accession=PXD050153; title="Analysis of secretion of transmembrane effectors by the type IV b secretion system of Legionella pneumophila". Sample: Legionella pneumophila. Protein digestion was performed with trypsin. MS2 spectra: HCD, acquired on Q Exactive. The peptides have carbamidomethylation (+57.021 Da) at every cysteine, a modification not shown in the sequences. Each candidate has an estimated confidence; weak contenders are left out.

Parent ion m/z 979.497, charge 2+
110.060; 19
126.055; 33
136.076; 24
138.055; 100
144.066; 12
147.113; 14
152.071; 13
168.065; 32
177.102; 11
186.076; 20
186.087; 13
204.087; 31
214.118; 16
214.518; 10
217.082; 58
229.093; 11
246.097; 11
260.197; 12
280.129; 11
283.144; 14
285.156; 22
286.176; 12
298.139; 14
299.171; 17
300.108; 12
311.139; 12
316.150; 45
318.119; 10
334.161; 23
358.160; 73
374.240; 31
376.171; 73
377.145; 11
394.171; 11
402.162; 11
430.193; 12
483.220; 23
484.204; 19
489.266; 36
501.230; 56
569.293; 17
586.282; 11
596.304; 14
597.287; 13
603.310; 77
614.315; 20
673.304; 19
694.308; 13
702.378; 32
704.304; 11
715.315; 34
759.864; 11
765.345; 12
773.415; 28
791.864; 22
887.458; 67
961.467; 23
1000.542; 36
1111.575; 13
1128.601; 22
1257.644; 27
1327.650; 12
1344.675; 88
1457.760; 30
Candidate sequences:
- SEVNALSEQINAVNN(+0.98)NIK (high)
- SEVNALSEQINAVNNN(+0.98)IK (very low)
Positional isomers that this scan does not fully resolve.
PTMs: deamidation on N15; Elemental formula: C81H136N24O32; Calculated monoisotopic mass: 1956.9752 Da; Intensity explained: 53%; Backbone bonds with an ion: 16 of 17; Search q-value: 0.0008; Neutral mass: 1956.979 Da; Order not fixed by the main ion series: S1-E2
Peak labels for the first candidate:
110.060; 19 none
126.055; 33 none
136.076; 24 none
138.055; 100 none
144.066; 12 none
147.113; 14 y1
152.071; 13 none
168.065; 32 none
177.102; 11 none
186.076; 20 none
186.087; 13 int(NA)
204.087; 31 none
214.118; 16 int(VN)
214.518; 10 none
217.082; 58 b2
229.093; 11 none
246.097; 11 none
260.197; 12 y2
280.129; 11 none
283.144; 14 none
285.156; 22 int(VNA)
286.176; 12 none
298.139; 14 b3-18
299.171; 17 int(NAL)
300.108; 12 none
311.139; 12 none
316.150; 45 b3
318.119; 10 none
334.161; 23 none
358.160; 73 none
374.240; 31 y3
376.171; 73 none
377.145; 11 none
394.171; 11 none
402.162; 11 none
430.193; 12 b4
483.220; 23 b5-18
484.204; 19 b5-17
489.266; 36 y4
501.230; 56 b5
569.293; 17 none
586.282; 11 y5-17
596.304; 14 b6-18
597.287; 13 b6-17
603.310; 77 y5
614.315; 20 b6
673.304; 19 none
694.308; 13 none
702.378; 32 y6
704.304; 11 none
715.315; 34 none
759.864; 11 none
765.345; 12 none
773.415; 28 y7
791.864; 22 none
887.458; 67 y8
961.467; 23 none
1000.542; 36 y9
1111.575; 13 y10-17
1128.601; 22 y10
1257.644; 27 y11
1327.650; 12 y12-17
1344.675; 88 y12
1457.760; 30 y13